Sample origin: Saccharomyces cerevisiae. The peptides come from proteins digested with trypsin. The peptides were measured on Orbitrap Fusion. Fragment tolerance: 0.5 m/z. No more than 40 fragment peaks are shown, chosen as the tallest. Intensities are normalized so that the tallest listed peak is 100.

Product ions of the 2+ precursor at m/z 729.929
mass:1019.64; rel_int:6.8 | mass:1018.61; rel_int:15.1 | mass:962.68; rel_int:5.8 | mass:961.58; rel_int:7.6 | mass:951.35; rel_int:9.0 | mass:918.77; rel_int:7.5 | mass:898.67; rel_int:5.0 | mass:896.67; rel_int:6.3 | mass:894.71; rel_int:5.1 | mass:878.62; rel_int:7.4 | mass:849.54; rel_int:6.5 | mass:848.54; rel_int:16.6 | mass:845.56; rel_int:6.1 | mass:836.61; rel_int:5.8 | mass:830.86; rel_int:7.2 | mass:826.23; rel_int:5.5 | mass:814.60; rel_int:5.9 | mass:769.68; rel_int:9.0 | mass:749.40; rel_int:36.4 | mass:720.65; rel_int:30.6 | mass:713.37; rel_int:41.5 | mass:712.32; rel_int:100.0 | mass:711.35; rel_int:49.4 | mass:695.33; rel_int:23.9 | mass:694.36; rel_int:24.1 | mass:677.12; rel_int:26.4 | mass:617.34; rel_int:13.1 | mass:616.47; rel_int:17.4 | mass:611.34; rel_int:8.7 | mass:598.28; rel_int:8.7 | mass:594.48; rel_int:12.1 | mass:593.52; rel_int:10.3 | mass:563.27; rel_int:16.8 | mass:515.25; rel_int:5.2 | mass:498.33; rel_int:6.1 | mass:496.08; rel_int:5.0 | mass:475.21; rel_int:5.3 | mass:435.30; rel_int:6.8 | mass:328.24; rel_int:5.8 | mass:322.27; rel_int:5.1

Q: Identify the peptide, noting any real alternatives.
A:
* LLTLGLVWQLM[Oxidation]R [0.99]

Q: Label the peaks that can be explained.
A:
m/z 322.27: y2
m/z 328.24: b3
m/z 435.30: y3
m/z 498.33: b5
m/z 563.27: y4
m/z 593.52: b6-H2O
m/z 594.48: b6-NH3
m/z 611.34: b6
m/z 720.65: precursor-H2O 2+
m/z 749.40: y5
m/z 848.54: y6
m/z 849.54: y6 13C
m/z 878.62: b8-H2O
m/z 896.67: b8
m/z 961.58: y7
m/z 962.68: y7 13C
m/z 1018.61: y8
m/z 1019.64: y8 13C

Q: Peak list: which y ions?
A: y2, y3, y4, y5, y6, y7 and y8.

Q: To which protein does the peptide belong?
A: Fimbrin (SAC6, P32599), residues 507 to 518.

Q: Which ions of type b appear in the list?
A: b3, b5, b6 and b8.